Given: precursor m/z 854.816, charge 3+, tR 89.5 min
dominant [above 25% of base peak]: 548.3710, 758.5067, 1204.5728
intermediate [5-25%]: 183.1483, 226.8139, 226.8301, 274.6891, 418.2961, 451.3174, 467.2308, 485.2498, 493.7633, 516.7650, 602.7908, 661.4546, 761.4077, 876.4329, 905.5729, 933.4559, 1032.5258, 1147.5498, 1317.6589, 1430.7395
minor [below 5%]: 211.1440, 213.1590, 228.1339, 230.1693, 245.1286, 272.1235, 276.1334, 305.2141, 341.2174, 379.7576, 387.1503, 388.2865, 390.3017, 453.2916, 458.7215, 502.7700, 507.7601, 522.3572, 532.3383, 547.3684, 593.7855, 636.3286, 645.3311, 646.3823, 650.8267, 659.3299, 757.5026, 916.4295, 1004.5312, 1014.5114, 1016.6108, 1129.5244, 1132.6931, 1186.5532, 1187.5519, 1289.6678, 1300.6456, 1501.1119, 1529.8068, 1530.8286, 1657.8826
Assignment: [+304.2071]-LNNDN[+0.9840]GVDGILVQFPLPK[+304.2071] (99%)
Modified residues: a TMTpro tag on the N-terminus, deamidation on N5 and a TMTpro tag on K18 | Calculated monoisotopic mass: 2561.4350 Da | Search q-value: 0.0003 | Precursor neutral mass: 2561.426 Da | Order not shown by the fragments: none
Annotation:
- int(PL-CO), 183.1483
- int(PL), 211.1440
- int(LV), 213.1590
- int(VQ), 228.1339
- int(FP), 245.1286
- int(N[+0.9840]GV), 272.1235
- y2++, 274.6891
- int(QF), 276.1334
- intact tag, 305.2141
- int(LVQ), 341.2174
- y4++, 379.7576
- int(DN[+0.9840]GV), 387.1503
- a1, 390.3017
- b1, 418.2961
- y1, 451.3174
- y5++, 453.2916
- b2, 532.3383
- y2, 548.3710
- b3, 646.3823
- y3, 661.4546
- y4, 758.5067
- b4, 761.4077
- b5, 876.4329
- y5, 905.5729
- b6-NH3, 916.4295
- b6, 933.4559
- a7, 1004.5312
- b7-H2O, 1014.5114
- y6-NH3, 1016.6108
- b7, 1032.5258
- y7, 1132.6931
- b8, 1147.5498
- b9-H2O, 1186.5532
- b9-NH3, 1187.5519
- b9, 1204.5728
- a10, 1289.6678
- b10, 1317.6589
- b11, 1430.7395
- b12, 1529.8068

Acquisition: Proteolytic enzyme: trypsin. Mass spectrometer used: Orbitrap Fusion Lumos.